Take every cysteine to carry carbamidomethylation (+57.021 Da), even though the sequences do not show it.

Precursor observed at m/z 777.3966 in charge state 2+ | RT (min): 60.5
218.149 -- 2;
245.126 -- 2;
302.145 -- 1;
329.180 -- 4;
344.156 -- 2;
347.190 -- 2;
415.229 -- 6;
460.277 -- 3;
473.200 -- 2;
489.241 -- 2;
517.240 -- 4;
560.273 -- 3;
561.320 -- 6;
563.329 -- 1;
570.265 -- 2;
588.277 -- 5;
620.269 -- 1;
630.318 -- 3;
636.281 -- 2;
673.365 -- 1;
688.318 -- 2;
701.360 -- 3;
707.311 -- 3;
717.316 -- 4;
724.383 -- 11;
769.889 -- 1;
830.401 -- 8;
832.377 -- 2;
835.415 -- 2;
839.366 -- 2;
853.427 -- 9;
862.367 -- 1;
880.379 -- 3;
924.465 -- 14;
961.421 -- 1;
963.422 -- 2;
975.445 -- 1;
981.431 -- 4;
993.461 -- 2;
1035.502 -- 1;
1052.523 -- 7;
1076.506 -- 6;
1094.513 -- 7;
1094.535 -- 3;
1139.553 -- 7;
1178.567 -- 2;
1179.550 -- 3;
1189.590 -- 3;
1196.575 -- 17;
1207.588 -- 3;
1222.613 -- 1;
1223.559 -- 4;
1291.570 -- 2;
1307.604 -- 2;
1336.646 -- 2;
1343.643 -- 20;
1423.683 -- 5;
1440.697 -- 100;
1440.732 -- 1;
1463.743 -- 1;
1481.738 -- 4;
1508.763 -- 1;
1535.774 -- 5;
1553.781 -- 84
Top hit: LPFGSQAEYTLEAK
Chance of being right: 99%
Precursor error: +0.9 ppm | Share of listed intensity explained: 83% | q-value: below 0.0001 | Neutral mass: 1552.779 Da | Order not fixed by the main ion series: A13-K14
Fragment ions: 218.149 -> y2; 245.126 -> int PF; 329.180 -> y3-H2O; 344.156 -> int GSQA; 347.190 -> y3; 415.229 -> b4; 460.277 -> y4; 517.240 -> int PFGSQ; 561.320 -> y5; 588.277 -> int PFGSQA; 630.318 -> b6; 673.365 -> a7; 701.360 -> b7; 724.383 -> y6; 830.401 -> b8; 835.415 -> y7-H2O; 853.427 -> y7; 924.465 -> y8; 975.445 -> b9-H2O; 993.461 -> b9; 1035.502 -> y9-NH3; 1052.523 -> y9; 1076.506 -> b10-H2O; 1094.513 -> b10; 1139.553 -> y10; 1178.567 -> y11-H2O; 1179.550 -> y11-NH3; 1189.590 -> b11-H2O; 1196.575 -> y11; 1207.588 -> b11; 1336.646 -> b12; 1343.643 -> y12; 1440.697 -> y13; 1553.781 -> precursor

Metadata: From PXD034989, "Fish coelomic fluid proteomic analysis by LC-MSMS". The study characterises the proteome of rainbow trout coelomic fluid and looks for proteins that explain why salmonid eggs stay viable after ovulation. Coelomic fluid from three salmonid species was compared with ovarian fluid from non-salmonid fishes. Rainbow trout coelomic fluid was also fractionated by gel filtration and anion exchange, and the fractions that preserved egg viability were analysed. Cleaved with trypsin. These spectra were measured on timsTOF Pro.